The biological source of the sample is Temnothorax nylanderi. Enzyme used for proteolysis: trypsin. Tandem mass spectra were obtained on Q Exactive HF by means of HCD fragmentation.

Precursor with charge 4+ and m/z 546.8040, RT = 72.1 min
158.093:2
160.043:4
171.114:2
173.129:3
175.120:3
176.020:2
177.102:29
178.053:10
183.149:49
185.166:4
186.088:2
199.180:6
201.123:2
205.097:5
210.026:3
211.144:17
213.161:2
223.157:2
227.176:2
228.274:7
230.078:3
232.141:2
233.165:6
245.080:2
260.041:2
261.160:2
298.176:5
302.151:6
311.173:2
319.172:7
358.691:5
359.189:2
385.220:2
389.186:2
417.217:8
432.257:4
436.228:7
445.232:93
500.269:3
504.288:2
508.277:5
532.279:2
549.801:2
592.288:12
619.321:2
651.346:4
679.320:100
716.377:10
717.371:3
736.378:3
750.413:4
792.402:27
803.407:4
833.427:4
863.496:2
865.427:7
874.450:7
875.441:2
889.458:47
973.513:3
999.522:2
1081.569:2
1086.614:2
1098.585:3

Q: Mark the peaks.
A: 385.220: y3 +THK | 619.321: y5 +AY | 716.377: y6 +P | 358.691: y6^2+ | 803.407: y7 +S | 874.450: y8 +A | 973.513: y9 +V | 1086.614: y10 +I | 261.160: b2 +IF | 504.288: b4 +KD | 999.522: b9 | 500.269: b9^2+ | 1098.585: b10 +V | 549.801: b10^2+ | 889.458: y17-H2O^2+ | 1081.569: b10-NH3 | 233.165: a2

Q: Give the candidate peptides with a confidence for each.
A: IFKDPNVNAVIVASPAYTHK
Confidence: near certain